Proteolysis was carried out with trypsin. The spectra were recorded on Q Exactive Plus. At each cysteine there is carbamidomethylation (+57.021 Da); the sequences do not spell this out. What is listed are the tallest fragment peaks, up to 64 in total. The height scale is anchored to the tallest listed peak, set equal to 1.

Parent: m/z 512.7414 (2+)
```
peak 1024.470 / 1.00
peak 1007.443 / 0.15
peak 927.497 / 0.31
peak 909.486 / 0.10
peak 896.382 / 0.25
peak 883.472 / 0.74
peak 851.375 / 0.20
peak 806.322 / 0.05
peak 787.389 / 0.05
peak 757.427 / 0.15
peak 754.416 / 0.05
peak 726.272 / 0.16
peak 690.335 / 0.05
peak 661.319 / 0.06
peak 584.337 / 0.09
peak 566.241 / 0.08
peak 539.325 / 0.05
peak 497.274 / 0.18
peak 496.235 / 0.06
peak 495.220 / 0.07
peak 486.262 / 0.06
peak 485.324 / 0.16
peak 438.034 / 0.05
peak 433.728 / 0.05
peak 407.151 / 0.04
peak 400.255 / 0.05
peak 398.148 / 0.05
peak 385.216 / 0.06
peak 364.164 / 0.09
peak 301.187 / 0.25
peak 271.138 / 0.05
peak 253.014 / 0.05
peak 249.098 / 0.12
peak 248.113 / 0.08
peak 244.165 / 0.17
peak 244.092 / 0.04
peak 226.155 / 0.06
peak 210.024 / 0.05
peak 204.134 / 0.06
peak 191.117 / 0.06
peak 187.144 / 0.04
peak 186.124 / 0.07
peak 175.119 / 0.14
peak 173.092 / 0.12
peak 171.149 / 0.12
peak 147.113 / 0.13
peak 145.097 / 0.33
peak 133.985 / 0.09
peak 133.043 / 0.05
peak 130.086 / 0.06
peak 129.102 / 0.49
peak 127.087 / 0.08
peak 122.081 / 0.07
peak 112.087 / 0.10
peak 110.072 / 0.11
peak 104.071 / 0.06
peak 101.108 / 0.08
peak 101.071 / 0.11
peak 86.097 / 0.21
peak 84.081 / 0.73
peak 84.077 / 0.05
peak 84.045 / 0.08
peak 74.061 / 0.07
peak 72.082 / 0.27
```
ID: KGICAMCGK
Match probability: 0.90
Runners-up: none close
Elemental formula: C40H73N13O12S3 | Calculated mass: 1023.4664 Da | Explained intensity: 39% | Backbone bonds with an ion: 7 of 8 | Measured neutral mass: 1023.468 Da | Residues whose order the peaks leave open: A5-M6
Peaks accounted for: 84.081 is Imm-K-17, 86.097 is Imm-L/I, 101.108 is a_1, 129.102 is y_1-18, 130.086 is y_1-17, 133.043 is Imm-C(cam), 147.113 is y_1, 186.124 is b_2, 204.134 is y_2, 364.164 is y_3, 566.241 is y_5, 661.319 is b_6, 726.272 is y_6, 896.382 is y_8, 1024.470 is p